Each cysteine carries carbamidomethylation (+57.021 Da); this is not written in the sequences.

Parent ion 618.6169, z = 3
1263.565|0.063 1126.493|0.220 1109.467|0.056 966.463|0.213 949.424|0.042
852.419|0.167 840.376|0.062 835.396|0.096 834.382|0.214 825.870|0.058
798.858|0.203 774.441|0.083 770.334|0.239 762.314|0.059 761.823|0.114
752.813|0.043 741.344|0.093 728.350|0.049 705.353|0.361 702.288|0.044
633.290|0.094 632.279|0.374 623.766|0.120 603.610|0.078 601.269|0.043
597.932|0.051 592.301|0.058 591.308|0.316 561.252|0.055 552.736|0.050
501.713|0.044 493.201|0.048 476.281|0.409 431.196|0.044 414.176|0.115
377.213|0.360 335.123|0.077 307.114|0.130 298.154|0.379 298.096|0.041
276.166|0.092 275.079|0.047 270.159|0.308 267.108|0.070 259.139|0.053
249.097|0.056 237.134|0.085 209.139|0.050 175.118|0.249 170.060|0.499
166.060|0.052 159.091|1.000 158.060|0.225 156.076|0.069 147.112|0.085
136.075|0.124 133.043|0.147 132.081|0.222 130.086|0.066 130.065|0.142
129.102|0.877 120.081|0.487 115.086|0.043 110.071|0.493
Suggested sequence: WKFEHCNFNDVTTR (confidence 0.99)
PTMs: only the fixed ones
Intensity explained: 57%
Bonds covered: 11 of 13
Protein match: CD59 glycoprotein (CD59, P13987)
Protein positions: 65-78
Protein's organism: Homo sapiens
Measured neutral mass: 1852.829 Da
Residues whose order the peaks leave open: F3-H5
Interpreted peaks: 110.071: Imm-H, 120.081: Imm-F, 133.043: Imm-C(cam), 159.091: Imm-W, 175.118: y1, 249.097: internal-EH-H2O, 259.139: y2-NH3, 267.108: internal-EH, 275.079: internal-CN, 276.166: y2, 298.096: internal-HC, 298.154: b2-NH3, 377.213: y3, 414.176: internal-FEH, 476.281: y4, 493.201: b7-NH3^2, 501.713: b7^2, 591.308: y5, 705.353: y6, 728.350: b5, 761.823: y12-NH3^2, 770.334: y12^2, 825.870: y13-NH3^2, 834.382: y13^2, 835.396: y7-NH3, 852.419: y7, 966.463: y8, 1109.467: y9-NH3, 1126.493: y9

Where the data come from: Sample: Homo sapiens. Experimental condition: material: urine; clinical group: healthy; extract: protein fraction (ultrafiltration retentate, digested); fraction: fraction 7-9; method: LC-MS/MS, Q Exactive. Peptides were fragmented with HCD.